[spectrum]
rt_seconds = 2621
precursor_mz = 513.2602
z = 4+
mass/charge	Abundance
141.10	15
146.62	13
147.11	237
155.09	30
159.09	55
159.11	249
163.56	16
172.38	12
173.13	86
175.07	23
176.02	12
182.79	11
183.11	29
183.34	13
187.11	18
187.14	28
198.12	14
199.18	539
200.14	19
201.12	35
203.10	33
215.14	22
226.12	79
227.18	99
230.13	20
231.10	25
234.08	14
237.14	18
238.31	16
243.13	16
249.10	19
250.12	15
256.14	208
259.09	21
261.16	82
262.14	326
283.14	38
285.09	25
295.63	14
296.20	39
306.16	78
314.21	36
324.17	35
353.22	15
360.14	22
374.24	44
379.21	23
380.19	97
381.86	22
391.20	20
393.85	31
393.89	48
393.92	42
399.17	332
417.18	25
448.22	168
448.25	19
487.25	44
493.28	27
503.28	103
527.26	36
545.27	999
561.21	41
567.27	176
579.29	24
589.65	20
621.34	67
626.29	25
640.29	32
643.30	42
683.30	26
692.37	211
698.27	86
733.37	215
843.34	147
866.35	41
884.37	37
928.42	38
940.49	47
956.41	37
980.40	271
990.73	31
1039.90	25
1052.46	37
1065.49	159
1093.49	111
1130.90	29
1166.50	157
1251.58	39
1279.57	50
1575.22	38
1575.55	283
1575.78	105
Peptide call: LISVHC(cam)ERDPANIPWDK
Confidence: fairly confident, 90%
Modifications: carbamidomethylation on C6
Molecular formula: C90H140N26O27S
Calculated mass: 2049.0102 Da
Intensity explained: 41%
Cleavages seen: 7 of 16
Measured neutral mass: 2049.012 Da
Residues the ladder does not order: V4-D9, P10-I13
Ion assignments: 545.27: y4; 199.18: a2; 399.17: int PWD; 262.14: y2; 147.11: y1; 448.22: y3; 227.18: b2; 306.16: int SVH-H2O; 159.09: immonium W; 940.49: y8; 561.21: int C(cam)ERD; 296.20: b3-H2O; 283.14: int PAN; 314.21: b3; 527.26: y4-H2O; 324.17: int SVH
Apparently also in the isolation window: IEHIQALTEELNK/3 at m/z 513.28, with 243.13: b2; 261.16: y2; 374.24: y3; 380.19: b3; 493.28: b4; 503.28: y4; 621.34: b5; 692.37: b6; 733.37: y6

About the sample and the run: The sample was obtained from Schistosoma mansoni. Sample conditions: material: esophageal fragment; time: adult, 45 days after mouse infection. Protease used: trypsin.